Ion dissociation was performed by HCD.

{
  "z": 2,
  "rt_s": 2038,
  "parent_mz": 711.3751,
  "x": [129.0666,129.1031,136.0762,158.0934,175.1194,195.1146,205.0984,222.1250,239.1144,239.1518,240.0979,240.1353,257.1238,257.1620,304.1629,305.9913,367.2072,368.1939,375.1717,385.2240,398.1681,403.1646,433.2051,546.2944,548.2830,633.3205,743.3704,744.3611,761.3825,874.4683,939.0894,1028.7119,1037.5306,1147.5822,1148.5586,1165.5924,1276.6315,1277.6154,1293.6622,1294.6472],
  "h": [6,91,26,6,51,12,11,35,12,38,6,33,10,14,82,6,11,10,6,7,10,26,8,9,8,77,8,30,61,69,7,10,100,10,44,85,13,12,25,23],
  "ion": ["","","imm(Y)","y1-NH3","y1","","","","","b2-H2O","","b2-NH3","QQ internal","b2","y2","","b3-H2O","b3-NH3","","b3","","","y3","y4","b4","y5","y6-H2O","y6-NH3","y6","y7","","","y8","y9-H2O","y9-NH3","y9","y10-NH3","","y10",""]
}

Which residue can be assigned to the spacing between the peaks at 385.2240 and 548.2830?
They sit 163.0590 apart, and that matches tyrosine (Y) (residue mass 163.0633).

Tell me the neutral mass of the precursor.
Computed: 1420.736 Da. Method: (m/z − 1.00728) × 2.

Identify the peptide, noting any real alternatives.
KQQYLQSIEER, 0.99

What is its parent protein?
Succinate dehydrogenase [ubiquinone] iron-sulfur subunit, mitochondrial (SDHB, P21912), residues 167 to 177.

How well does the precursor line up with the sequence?
The calculated m/z comes out at 711.3728, for an error of +3.2 ppm.

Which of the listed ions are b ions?
b2, b3 and b4.

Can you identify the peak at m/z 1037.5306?
mz=1037.5306; ion=y8; description=the last 8 residues (YLQSIEER), charge 1+